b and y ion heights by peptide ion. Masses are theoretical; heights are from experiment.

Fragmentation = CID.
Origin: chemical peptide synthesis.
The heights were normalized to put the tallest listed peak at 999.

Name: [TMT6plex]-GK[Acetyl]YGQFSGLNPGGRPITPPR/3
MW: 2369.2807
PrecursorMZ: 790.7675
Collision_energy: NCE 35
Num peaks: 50
287.192 60 b1+
292.182 40 y5++
310.684 20 b3++
339.195 70 b4++
369.224 170 y3+
403.224 50 b5++
447.269 30 y8++
457.297 310 b2+
470.272 60 y4+
476.758 170 b6++
520.274 40 b7++
524.307 360 y10++
548.785 20 b8++
581.328 110 y11++
583.356 60 y5+
605.327 10 b9++
620.361 290 b3+
637.870 80 y12++
662.348 160 b10++
666.381 40 y13++
677.382 260 b4+
680.409 999 y6+
709.897 210 y14++
710.875 20 b11++
739.385 60 b12++
767.896 110 b13++
783.431 100 y15++
805.441 390 b5+
836.510 20 y7+
845.947 819 b14++
847.460 200 y16++
875.971 549 y17++
894.473 50 b15++
950.553 220 y9+
952.509 290 b6+
957.503 759 y18++
1001.539 779 b17++
1039.541 90 b7+
1042.555 170 y19++
1047.606 80 y10+
1050.065 30 b18++
1096.562 370 b8+
1098.592 500 b19++
1161.649 30 y11+
1209.646 180 b9+
1323.689 410 b10+
1331.754 10 y13+
1420.742 10 b11+
1477.764 20 b12+
1534.785 20 b13+

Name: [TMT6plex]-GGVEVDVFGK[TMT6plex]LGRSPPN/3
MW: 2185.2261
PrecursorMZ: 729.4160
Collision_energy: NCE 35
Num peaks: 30
230.114 65 y2+
287.192 11 b1+
327.166 87 y3+
344.213 22 b2+
414.198 54 y4+
443.282 54 b3+
570.299 76 y5+
572.324 185 b4+
577.846 54 y9++
627.321 54 y6+
651.380 43 y10++
671.393 65 b5+
700.914 890 y11++
740.405 22 y7+
758.428 22 y12++
780.464 141 b11++
786.419 999 b6+
807.962 109 y13++
808.974 109 b12++
872.483 33 y14++
885.488 87 b7+
887.025 119 b13++
922.017 152 y15++
930.541 174 b14++
950.528 22 y16++
979.067 76 b15++
1032.556 33 b8+
1089.578 11 b9+
1154.684 22 y9+
1301.753 43 y10+

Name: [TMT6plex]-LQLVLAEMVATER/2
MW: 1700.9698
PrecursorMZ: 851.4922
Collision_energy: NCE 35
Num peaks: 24
304.162 10 y2+
343.254 390 b1+
405.209 50 y3+
471.313 669 b2+
476.246 90 y4+
575.315 100 y5+
584.397 689 b3+
616.339 20 y11++
683.465 909 b4+
706.355 529 y6+
796.549 649 b5+
835.398 310 y7+
867.586 310 b6+
906.435 649 y8+
996.629 639 b7+
1019.519 999 y9+
1118.587 779 y10+
1127.670 350 b8+
1226.738 340 b9+
1231.672 539 y11+
1297.775 200 b10+
1359.730 799 y12+
1398.823 50 b11+
1527.865 60 b12+

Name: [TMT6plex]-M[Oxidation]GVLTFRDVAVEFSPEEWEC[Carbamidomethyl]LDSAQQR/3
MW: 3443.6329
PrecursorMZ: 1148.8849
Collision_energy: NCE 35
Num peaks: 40
502.273 100 y4+
583.315 150 b8++
589.305 999 y5+
646.380 50 b4+
668.368 100 b10++
704.332 150 y6+
717.902 50 b11++
782.424 350 b12++
817.416 150 y7+
824.357 450 y13++
855.958 200 b13++
867.873 500 y14++
899.474 350 b14++
948.000 50 b15++
977.447 450 y8+
1012.522 250 b16++
1077.043 350 b17++
1090.981 50 y18++
1106.490 300 y9+
1234.604 200 b19++
1276.080 50 y21++
1292.569 450 y10+
1314.619 100 b20++
1335.729 50 b10+
1349.614 100 y22++
1371.161 150 b21++
1400.138 100 y23++
1421.611 250 y11+
1428.675 699 b22++
1434.798 100 b11+
1456.680 150 y24++
1534.725 200 y26++
1550.654 50 y12+
1563.840 100 b12+
1571.739 50 b25++
1635.768 100 b26++
1647.707 450 y13+
1734.739 200 y14+
1797.941 50 b14+
1881.807 150 y15+

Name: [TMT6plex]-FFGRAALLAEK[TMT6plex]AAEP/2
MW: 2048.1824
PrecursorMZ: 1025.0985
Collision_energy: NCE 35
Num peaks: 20
377.239 10 b1+
524.307 10 b2+
737.430 20 b4+
744.445 60 y5+
763.449 10 y13++
832.008 180 b11++
836.983 20 y14++
867.527 260 b12++
873.488 30 y6+
879.504 20 b6+
903.046 280 b13++
944.525 60 y7+
967.567 999 b14++
992.588 90 b7+
1105.672 40 b8+
1170.693 10 y9+
1176.709 20 b9+
1241.730 10 y10+
1305.752 80 b10+
1312.767 10 y11+

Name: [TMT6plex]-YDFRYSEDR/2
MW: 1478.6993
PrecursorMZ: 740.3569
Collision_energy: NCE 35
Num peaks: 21
290.146 180 y2+
393.234 40 b1+
413.196 10 y6++
486.730 90 y7++
487.750 20 b5++
506.221 20 y4+
508.260 809 b2+
531.266 20 b6++
544.244 50 y8++
595.788 20 b7++
653.301 629 b8++
655.329 30 b3+
669.284 70 y5+
811.430 50 b4+
825.385 10 y6+
972.453 240 y7+
974.493 20 b5+
1061.525 20 b6+
1087.480 20 y8+
1190.568 450 b7+
1305.595 999 b8+

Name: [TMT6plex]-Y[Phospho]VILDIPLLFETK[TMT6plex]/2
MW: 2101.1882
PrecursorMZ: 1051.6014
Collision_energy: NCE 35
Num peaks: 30
376.276 180 y1+
473.200 260 b1+
477.323 80 y2+
490.305 70 y6++
572.268 80 b2+
595.373 30 y8++
606.366 120 y3+
652.887 10 y9++
685.352 170 b3+
709.429 60 y10++
753.434 190 y4+
765.971 20 y11++
798.436 180 b4+
815.505 20 y12++
866.518 180 y5+
913.463 999 b5+
979.603 160 y6+
1026.547 859 b6+
1076.655 849 y7+
1123.600 30 b7+
1189.739 539 y8+
1236.684 70 b8+
1304.766 150 y9+
1349.768 70 b9+
1417.850 120 y10+
1496.837 40 b10+
1530.934 70 y11+
1625.879 60 b11+
1630.003 40 y12+
1726.927 20 b12+

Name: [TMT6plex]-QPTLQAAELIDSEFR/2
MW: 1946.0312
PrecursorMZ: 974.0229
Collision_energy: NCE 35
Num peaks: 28
322.187 120 y2+
358.229 290 b1+
451.230 10 y3+
455.282 10 b2+
538.262 460 y4+
556.329 40 b3+
653.289 70 y5+
669.413 90 b4+
766.373 50 y6+
795.412 40 y14++
797.472 140 b5+
868.509 100 b6+
879.457 160 y7+
939.546 80 b7+
1008.500 60 y8+
1068.589 160 b8+
1079.537 100 y9+
1150.574 160 y10+
1181.673 100 b9+
1278.632 140 y11+
1294.757 100 b10+
1391.717 70 y12+
1409.784 420 b11+
1492.764 30 y13+
1496.816 20 b12+
1589.817 999 y14+
1625.858 80 b13+
1772.927 30 b14+